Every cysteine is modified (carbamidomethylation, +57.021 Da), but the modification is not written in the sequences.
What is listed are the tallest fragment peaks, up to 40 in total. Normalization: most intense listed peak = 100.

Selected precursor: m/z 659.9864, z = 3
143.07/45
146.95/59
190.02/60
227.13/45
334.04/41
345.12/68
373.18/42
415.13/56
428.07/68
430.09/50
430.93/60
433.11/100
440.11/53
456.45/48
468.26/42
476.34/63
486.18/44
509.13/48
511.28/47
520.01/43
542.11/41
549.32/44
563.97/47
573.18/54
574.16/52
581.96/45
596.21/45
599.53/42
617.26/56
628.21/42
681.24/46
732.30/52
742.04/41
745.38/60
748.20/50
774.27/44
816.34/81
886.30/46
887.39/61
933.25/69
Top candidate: [Acetyl]-M[Oxidation]QLTTTQLDNSNIDTPK (prob. 90%)
PTMs: acetylation on the N-terminus and oxidation on M1 | Theoretical neutral mass: 1976.9361 Da | Precursor mass error: +0.6 ppm | Backbone bonds with an ion: 5 of 16 | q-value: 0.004 | Precursor neutral mass: 1976.937 Da
Peak annotations: 146.95 y1, 190.02 b1, 345.12 y3, 573.18 y5, 774.27 y7

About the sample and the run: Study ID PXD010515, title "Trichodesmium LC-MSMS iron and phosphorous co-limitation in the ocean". The analysed material came from Trichodesmium erythraeum IMS101. The digesting enzyme was trypsin. Analysis was carried out on Orbitrap Fusion. Fragment tolerance: 0.5 m/z.